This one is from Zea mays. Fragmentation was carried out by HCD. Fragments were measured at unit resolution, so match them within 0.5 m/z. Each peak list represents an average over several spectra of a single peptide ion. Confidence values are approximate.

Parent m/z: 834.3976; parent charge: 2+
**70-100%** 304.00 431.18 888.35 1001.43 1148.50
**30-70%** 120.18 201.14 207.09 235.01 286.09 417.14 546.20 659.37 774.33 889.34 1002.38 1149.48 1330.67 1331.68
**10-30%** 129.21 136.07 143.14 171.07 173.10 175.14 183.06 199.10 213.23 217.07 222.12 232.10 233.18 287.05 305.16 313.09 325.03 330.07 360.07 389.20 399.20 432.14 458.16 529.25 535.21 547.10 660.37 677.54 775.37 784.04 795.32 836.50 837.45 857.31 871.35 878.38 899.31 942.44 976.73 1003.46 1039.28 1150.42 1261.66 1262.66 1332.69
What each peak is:
- 175.14: y1
- 232.10: y2
- 360.07: y4
- 431.18: y5
- 546.20: y6
- 659.37: y7
- 330.07: y7 2+
- 774.33: y8
- 888.35: y9
- 1001.43: y10
- 1148.50: y11
- 1261.66: y12
- 286.09: y3-NH3
- 529.25: y6-NH3
- 871.35: y9-NH3
- 389.20: b3-H2O
- 432.14: y5 M+1
- 547.10: y6 M+1
- 660.37: y7 M+1
- 775.37: y8 M+1
- 889.34: y9 M+1
- 1002.38: y10 M+1
- 1149.48: y11 M+1
- 1262.66: y12 M+1
Peptide call: M[Oxidation]C[Carbamidomethyl]VLFINDLDAGAGR (0.99)
Modifications: oxidation on M1 and carbamidomethylation on C2
Chemical formula: C70H114N20O23S2